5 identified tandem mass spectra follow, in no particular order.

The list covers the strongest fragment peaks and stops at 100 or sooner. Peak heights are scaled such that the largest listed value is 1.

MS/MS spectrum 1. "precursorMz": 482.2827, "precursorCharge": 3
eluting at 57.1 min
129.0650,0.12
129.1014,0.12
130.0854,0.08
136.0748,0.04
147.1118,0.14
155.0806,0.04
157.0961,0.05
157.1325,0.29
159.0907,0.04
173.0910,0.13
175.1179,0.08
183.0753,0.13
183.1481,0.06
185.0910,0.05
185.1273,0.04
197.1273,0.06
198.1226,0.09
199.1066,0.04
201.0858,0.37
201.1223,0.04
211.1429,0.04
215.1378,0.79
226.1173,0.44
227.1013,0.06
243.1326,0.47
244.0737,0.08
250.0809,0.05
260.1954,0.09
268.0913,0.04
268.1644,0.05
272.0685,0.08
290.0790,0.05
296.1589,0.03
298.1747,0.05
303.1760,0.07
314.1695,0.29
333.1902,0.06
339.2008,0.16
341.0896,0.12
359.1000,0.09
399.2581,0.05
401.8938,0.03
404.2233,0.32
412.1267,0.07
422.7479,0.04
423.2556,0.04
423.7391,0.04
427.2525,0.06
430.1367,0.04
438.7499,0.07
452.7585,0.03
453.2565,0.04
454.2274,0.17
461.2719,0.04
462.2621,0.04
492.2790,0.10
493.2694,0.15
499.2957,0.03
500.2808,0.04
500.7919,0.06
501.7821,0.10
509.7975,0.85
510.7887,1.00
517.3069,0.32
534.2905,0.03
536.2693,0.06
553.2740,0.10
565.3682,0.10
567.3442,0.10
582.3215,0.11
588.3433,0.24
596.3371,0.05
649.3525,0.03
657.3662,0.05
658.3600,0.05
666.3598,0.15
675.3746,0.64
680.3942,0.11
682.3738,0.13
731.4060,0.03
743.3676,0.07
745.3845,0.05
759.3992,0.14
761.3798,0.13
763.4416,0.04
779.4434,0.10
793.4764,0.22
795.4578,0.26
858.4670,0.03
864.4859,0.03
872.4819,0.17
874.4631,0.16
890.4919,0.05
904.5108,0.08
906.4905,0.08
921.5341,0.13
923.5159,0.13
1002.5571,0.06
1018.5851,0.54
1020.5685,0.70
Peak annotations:
| m/z | ion |
|---|---|
| 147.1118 | y(1) |
| 260.1954 | y(2) |
| 423.2556 | y(3) |
| 565.3682 | y(4) |
| 680.3942 | y(5) |
| 793.4764 | y(6) |
| 921.5341 | y(7) |
| 461.2719 | y(7)++ |
| 1018.5851 | y(8) |
| 509.7975 | y(8)++ |
| 243.1326 | b(2) |
| 314.1695 | b(3) |
| 427.2525 | b(4) |
| 129.1014 | y(1)-H2O |
| 130.0854 | y(1)-NH3 |
| 904.5108 | y(7)-NH3 |
| 452.7585 | y(7)-NH3++ |
| 500.7919 | y(8)-H2O++ |
| 296.1589 | b(3)-H2O |
| 215.1378 | a(2) |
| 399.2581 | a(4) |
| 339.2008 | int IPQ |
| 454.2274 | int PQID |
| 534.2905 | int IDK[Methyl]Y |
| 596.3371 | int PQIDK[Methyl] |
| 759.3992 | int PQIDK[Methyl]Y |
| 136.0748 | immonium Y |
| 453.2565 | y(7)-NH3++ isotope |
First choice: IEAIPQIDK[Methyl]YLK
Confidence: fairly confident, 90%
Precursor neutral mass: 1443.826 Da

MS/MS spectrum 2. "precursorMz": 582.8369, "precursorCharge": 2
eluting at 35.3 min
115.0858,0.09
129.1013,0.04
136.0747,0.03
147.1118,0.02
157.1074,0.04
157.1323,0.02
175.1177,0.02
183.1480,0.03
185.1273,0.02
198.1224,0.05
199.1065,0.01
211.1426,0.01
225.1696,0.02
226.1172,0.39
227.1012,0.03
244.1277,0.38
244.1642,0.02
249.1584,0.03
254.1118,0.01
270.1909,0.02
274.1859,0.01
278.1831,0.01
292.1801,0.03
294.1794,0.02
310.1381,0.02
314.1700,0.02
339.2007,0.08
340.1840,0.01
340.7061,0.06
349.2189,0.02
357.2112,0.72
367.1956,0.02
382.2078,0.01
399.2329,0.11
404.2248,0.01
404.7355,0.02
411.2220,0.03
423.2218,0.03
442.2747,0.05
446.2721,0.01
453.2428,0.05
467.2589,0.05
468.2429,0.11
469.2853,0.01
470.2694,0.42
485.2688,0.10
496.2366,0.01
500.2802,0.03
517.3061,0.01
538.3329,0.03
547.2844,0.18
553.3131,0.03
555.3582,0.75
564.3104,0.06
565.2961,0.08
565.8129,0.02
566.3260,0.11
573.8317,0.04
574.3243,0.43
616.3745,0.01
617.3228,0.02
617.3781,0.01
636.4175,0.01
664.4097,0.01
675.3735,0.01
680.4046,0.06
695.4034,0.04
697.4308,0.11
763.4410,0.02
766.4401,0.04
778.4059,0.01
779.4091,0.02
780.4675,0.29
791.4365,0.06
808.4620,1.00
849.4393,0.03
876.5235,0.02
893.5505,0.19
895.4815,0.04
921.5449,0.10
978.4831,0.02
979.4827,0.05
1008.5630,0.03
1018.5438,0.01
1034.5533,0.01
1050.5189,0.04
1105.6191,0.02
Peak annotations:
| m/z | ion |
|---|---|
| 147.1118 | y(1) |
| 244.1277 | y(2) |
| 357.2112 | y(3) |
| 485.2688 | y(4) |
| 695.4034 | y(6) |
| 766.4401 | y(7) |
| 895.4815 | y(8) |
| 1008.5630 | y(9) |
| 270.1909 | b(2) |
| 399.2329 | b(3) |
| 470.2694 | b(4) |
| 292.1801 | b(5)++ |
| 680.4046 | b(6) |
| 340.7061 | b(6)++ |
| 808.4620 | b(7) |
| 404.7355 | b(7)++ |
| 921.5449 | b(8) |
| 129.1013 | y(1)-H2O |
| 226.1172 | y(2)-H2O |
| 227.1012 | y(2)-NH3 |
| 339.2007 | y(3)-H2O |
| 340.1840 | y(3)-NH3 |
| 467.2589 | y(4)-H2O |
| 468.2429 | y(4)-NH3 |
| 564.3104 | y(5)-H2O |
| 565.2961 | y(5)-NH3 |
| 382.2078 | b(3)-NH3 |
| 453.2428 | b(4)-NH3 |
| 566.3260 | b(5)-NH3 |
| 791.4365 | b(7)-NH3 |
| 442.2747 | a(4) |
| 780.4675 | a(7) |
| 893.5505 | a(8) |
| 573.8317 | p-H2O++ |
| 574.3243 | p-NH3++ |
| 157.1323 | int AI-CO |
| 183.1480 | int IP-CO |
| 185.1273 | int AI |
| 211.1426 | int IP |
| 314.1700 | int IEA |
| 411.2220 | int EAIP |
First choice: RIEAIPQID[Dehydrated]K
Confidence: fairly confident, 90%
Precursor neutral mass: 1163.659 Da

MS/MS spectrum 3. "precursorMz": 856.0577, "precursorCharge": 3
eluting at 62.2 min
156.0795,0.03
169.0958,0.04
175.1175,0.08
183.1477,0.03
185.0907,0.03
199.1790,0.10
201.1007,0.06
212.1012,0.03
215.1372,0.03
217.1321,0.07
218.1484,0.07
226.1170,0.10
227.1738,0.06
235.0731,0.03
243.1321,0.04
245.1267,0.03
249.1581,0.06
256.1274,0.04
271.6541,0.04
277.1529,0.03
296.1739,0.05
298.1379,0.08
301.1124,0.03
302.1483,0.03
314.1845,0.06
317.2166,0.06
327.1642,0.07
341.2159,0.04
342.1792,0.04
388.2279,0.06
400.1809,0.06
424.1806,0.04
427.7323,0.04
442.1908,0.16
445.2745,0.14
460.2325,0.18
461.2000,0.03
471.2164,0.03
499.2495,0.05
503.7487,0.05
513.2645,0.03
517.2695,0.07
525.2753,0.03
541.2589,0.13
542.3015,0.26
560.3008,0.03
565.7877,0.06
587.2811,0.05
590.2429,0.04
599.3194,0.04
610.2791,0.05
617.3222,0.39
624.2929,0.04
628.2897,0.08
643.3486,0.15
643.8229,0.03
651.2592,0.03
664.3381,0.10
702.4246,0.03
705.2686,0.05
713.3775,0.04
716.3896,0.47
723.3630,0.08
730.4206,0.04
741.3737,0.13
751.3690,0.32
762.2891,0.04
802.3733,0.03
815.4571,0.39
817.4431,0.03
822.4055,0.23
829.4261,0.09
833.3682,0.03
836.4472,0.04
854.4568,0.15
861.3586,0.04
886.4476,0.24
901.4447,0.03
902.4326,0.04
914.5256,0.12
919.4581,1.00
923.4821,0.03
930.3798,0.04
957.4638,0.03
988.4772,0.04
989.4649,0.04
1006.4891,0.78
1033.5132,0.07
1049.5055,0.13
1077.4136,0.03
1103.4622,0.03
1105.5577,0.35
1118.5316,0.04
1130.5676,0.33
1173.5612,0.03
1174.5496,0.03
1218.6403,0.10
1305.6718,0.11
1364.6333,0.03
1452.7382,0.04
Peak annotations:
| m/z | ion |
|---|---|
| 175.1175 | y(1) |
| 388.2279 | y(3) |
| 542.3015 | y(5) |
| 271.6541 | y(5)++ |
| 643.3486 | y(6) |
| 829.4261 | y(7) |
| 886.4476 | y(8) |
| 1033.5132 | y(9) |
| 1130.5676 | y(10) |
| 565.7877 | y(10)++ |
| 1364.6333 | y(12) |
| 342.1792 | b(2) |
| 802.3733 | b(6) |
| 1103.4622 | b(9) |
| 525.2753 | y(5)-NH3 |
| 201.1007 | a(1) |
| 314.1845 | a(2) |
First choice: [Acetyl]-WLPAEYEDGVSM[Oxidation]PFGWTPGVNR
Confidence: fairly confident, 90%
Precursor neutral mass: 2565.151 Da

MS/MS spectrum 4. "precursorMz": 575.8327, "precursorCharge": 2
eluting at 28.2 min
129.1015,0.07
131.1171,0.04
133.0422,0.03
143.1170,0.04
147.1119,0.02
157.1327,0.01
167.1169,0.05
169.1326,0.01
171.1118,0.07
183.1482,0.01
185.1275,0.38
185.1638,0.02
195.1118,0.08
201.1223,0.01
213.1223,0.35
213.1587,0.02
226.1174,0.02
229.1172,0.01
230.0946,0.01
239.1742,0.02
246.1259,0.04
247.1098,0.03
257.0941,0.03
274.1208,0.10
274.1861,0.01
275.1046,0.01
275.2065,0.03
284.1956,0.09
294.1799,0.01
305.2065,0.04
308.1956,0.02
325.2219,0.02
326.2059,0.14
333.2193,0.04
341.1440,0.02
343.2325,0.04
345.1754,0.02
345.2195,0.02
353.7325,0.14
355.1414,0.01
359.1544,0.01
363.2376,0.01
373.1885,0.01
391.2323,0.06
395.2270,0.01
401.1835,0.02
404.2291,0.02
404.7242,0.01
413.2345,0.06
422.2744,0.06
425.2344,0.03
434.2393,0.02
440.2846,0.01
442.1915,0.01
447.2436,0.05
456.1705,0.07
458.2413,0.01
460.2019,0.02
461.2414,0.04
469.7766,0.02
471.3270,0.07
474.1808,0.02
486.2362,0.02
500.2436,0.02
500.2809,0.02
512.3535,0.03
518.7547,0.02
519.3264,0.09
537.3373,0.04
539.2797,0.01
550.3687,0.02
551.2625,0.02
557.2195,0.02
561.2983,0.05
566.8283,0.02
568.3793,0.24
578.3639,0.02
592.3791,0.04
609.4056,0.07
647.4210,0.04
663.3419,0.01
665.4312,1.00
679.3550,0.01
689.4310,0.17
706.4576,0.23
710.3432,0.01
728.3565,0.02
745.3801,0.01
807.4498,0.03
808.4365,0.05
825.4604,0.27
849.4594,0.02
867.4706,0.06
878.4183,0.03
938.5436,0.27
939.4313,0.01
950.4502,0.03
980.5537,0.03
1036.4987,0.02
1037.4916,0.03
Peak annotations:
| m/z | ion |
|---|---|
| 147.1119 | y(1) |
| 275.2065 | y(2) |
| 471.3270 | y(4) |
| 568.3793 | y(5) |
| 665.4312 | y(6) |
| 333.2193 | y(6)++ |
| 825.4604 | y(7) |
| 413.2345 | y(7)++ |
| 938.5436 | y(8) |
| 469.7766 | y(8)++ |
| 213.1223 | b(2) |
| 326.2059 | b(3) |
| 486.2362 | b(4) |
| 129.1015 | y(1)-H2O |
| 808.4365 | y(7)-NH3 |
| 404.7242 | y(7)-NH3++ |
| 195.1118 | b(2)-H2O |
| 308.1956 | b(3)-H2O |
| 185.1275 | a(2) |
| 458.2413 | a(4) |
| 566.8283 | p-H2O++ |
| 185.1638 | int VL-CO |
| 213.1587 | int VL |
| 246.1259 | int LC[Carbamidomethyl]-CO |
| 274.1208 | int LC[Carbamidomethyl] |
| 294.1799 | int PPV |
| 325.2219 | int PVK |
| 355.1414 | int C[Carbamidomethyl]PP |
| 373.1885 | int VLC[Carbamidomethyl] |
| 391.2323 | int PPPV |
| 422.2744 | int PPVK |
| 519.3264 | int PPPVK |
| 133.0422 | immonium C(cam) |
First choice: [Acetyl]-AVLC[Carbamidomethyl]PPPVKK
Confidence: fairly confident, 85%
Other candidates: none of these (doubtful, 15%)
Precursor neutral mass: 1149.651 Da

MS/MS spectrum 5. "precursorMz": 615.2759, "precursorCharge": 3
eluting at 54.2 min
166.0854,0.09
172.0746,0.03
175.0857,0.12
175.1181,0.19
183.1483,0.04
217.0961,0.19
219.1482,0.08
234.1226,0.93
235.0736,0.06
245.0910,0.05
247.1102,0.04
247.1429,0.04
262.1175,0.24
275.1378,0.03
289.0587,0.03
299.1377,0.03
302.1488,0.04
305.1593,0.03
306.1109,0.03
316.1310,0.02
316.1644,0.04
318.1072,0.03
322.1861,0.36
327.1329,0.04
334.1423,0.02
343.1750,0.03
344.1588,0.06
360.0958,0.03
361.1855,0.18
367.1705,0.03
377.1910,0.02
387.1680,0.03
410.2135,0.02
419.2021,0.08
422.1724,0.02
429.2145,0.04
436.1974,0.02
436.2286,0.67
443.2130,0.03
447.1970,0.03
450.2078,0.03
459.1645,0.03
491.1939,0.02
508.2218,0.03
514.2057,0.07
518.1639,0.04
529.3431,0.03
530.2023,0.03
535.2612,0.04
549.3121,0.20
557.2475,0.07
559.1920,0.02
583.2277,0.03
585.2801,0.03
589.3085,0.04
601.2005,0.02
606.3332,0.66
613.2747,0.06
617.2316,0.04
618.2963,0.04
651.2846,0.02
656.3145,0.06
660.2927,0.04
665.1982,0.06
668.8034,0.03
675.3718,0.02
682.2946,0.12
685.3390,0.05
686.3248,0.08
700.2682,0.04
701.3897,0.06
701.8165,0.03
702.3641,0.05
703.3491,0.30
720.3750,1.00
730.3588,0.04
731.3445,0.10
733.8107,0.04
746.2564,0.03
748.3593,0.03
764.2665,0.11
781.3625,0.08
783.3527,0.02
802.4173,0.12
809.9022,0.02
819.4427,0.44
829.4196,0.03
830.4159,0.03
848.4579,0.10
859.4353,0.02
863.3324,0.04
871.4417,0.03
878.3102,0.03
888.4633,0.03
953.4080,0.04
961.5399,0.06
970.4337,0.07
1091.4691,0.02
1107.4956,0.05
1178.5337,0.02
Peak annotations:
| m/z | ion |
|---|---|
| 175.1181 | y(1) |
| 322.1861 | y(2) |
| 436.2286 | y(3) |
| 549.3121 | y(4) |
| 606.3332 | y(5) |
| 720.3750 | y(6) |
| 819.4427 | y(7) |
| 970.4337 | y(8) |
| 1107.4956 | y(9) |
| 1178.5337 | y(10) |
| 668.8034 | y(12)++ |
| 262.1175 | b(2) |
| 361.1855 | b(3) |
| 508.2218 | b(4) |
| 305.1593 | y(2)-NH3 |
| 419.2021 | y(3)-NH3 |
| 589.3085 | y(5)-NH3 |
| 703.3491 | y(6)-NH3 |
| 802.4173 | y(7)-NH3 |
| 953.4080 | y(8)-NH3 |
| 660.2927 | y(12)-NH3++ |
| 733.8107 | y(13)-NH3++ |
| 245.0910 | b(2)-NH3 |
| 343.1750 | b(3)-H2O |
| 344.1588 | b(3)-NH3 |
| 491.1939 | b(4)-NH3 |
| 234.1226 | a(2) |
| 219.1482 | int FV-CO |
| 235.0736 | int M[Oxidation]S |
| 247.1102 | int VM[Oxidation] |
| 247.1429 | int FV |
| 289.0587 | int HC[Trioxidation] |
| 306.1109 | int M[Oxidation]SA |
| 316.1310 | int VM[Oxidation]S-H2O |
| 334.1423 | int VM[Oxidation]S |
| 360.0958 | int AHC[Trioxidation] |
| 367.1705 | int SAAH |
| 459.1645 | int AHC[Trioxidation]V |
First choice: NFVM[Oxidation]SAAHC[Trioxidation]VNGLNFR
Confidence: fairly confident, 90%
Precursor neutral mass: 1842.806 Da

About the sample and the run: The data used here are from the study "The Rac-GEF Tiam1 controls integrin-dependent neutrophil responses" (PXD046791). The sample comes from Mus musculus. Experimental condition: material: neutrophils; treatment: fMLP; bait GST-Rac1-G15A; extract: GST-Rac1-G15A pull-down, high-pH reversed-phase fractions. Protein cleavage by trypsin. Fragmentation: HCD; instrument: Orbitrap Fusion Lumos.